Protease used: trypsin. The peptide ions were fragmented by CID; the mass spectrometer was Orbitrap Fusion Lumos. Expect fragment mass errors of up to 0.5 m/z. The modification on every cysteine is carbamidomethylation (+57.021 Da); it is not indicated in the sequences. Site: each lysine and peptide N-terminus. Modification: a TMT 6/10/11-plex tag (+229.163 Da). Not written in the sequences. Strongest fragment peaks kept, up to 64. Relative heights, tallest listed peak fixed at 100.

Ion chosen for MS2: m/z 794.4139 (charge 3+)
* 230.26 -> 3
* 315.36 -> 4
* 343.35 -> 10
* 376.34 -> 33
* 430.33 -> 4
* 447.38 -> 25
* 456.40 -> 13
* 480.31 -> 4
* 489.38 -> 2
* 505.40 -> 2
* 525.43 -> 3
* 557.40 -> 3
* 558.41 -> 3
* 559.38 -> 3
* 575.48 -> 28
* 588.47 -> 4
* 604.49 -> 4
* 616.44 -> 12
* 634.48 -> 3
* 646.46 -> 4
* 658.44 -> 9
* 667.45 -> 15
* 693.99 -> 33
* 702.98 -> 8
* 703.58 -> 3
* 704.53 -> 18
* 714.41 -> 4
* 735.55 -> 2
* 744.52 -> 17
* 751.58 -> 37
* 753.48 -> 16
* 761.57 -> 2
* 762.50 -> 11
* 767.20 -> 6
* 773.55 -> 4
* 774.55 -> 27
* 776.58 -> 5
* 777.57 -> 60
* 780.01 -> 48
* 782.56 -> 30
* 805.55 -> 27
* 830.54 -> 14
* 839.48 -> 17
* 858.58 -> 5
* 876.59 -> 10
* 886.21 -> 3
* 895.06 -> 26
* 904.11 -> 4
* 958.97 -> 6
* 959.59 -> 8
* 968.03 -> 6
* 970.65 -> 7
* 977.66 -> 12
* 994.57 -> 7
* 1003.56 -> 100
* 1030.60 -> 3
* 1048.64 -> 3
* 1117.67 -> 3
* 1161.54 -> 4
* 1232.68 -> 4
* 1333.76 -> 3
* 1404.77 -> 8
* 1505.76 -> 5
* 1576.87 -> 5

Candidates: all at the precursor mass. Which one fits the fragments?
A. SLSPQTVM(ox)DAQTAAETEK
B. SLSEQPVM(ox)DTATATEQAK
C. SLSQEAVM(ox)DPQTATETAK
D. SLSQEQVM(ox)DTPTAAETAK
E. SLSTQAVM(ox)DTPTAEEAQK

Option B, SLSEQPVM(ox)DTATATEQAK.

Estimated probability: 99%
Annotation:
m/z 376.34: y1
m/z 447.38: y2
m/z 557.40: y3-H2O
m/z 558.41: y3-NH3
m/z 575.48: y3
m/z 646.46: b4
m/z 658.44: b10-H2O++
m/z 667.45: b10++
m/z 693.99: b11-H2O++
m/z 702.98: b11++
m/z 704.53: y4
m/z 744.52: b12-H2O++
m/z 753.48: b12++
m/z 774.55: b5
m/z 780.01: b13-H2O++
m/z 805.55: y5
m/z 830.54: b14-H2O++
m/z 839.48: b14++
m/z 858.58: y6-H2O
m/z 876.59: y6
m/z 895.06: b15-H2O++
m/z 904.11: b15++
m/z 970.65: b7
m/z 977.66: y7
m/z 994.57: b17-H2O++
m/z 1003.56: b17++
m/z 1030.60: y8-H2O
m/z 1048.64: y8
m/z 1117.67: b8
m/z 1232.68: b9
m/z 1333.76: b10
m/z 1404.77: b11
m/z 1505.76: b12
m/z 1576.87: b13